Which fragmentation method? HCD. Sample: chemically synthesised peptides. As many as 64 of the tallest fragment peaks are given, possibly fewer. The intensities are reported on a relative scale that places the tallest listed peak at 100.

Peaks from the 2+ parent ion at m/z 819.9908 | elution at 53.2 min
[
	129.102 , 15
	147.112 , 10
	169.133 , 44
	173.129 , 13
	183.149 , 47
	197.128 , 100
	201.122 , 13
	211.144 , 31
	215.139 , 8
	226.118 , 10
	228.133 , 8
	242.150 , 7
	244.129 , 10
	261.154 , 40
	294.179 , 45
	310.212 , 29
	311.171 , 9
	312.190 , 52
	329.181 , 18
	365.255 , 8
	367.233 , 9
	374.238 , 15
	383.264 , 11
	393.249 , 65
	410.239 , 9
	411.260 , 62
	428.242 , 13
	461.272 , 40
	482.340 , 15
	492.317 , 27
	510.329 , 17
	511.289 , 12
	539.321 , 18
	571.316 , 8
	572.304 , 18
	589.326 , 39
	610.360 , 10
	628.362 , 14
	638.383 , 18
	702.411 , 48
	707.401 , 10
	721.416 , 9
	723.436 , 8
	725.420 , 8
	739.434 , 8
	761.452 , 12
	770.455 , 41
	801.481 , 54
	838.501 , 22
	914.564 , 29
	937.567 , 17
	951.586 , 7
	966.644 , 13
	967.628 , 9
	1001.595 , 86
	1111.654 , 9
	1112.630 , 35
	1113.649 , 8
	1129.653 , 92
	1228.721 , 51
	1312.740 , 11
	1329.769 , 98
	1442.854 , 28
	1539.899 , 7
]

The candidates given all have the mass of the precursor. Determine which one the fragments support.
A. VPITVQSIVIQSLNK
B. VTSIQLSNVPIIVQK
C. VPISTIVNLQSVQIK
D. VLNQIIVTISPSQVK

Option A: VPITVQSIVIQSLNK. b and y ions matched: 23 for A, 5 for B, 9 for C and 5 for D.

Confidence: 0.99
Assigned peaks: {"129.102": "y1-H2O", "147.112": "y1", "169.133": "a2", "173.129": "int TV-CO", "183.149": "int PI-CO", "197.128": "b2", "201.122": "int TV", "211.144": "int PI", "215.139": "int IT", "228.133": "int VQ", "242.150": "int IQ", "244.129": "y2-NH3", "261.154": "y2", "294.179": "int PIT-H2O", "310.212": "b3", "311.171": "int TVQ-H2O", "312.190": "int PIT", "329.181": "int TVQ", "374.238": "y3", "383.264": "a4", "393.249": "b4-H2O", "411.260": "b4", "461.272": "y4", "492.317": "b5-H2O", "510.329": "b5", "571.316": "y5-H2O", "572.304": "y5-NH3", "589.326": "y5", "638.383": "b6", "702.411": "y6", "707.401": "b7-H2O", "725.420": "b7", "761.452": "y14-H2O++", "770.455": "y14++", "801.481": "y7", "838.501": "b8", "914.564": "y8", "937.567": "b9", "1001.595": "y9", "1112.630": "y10-NH3", "1129.653": "y10", "1228.721": "y11", "1312.740": "y12-NH3", "1329.769": "y12", "1442.854": "y13", "1539.899": "y14"}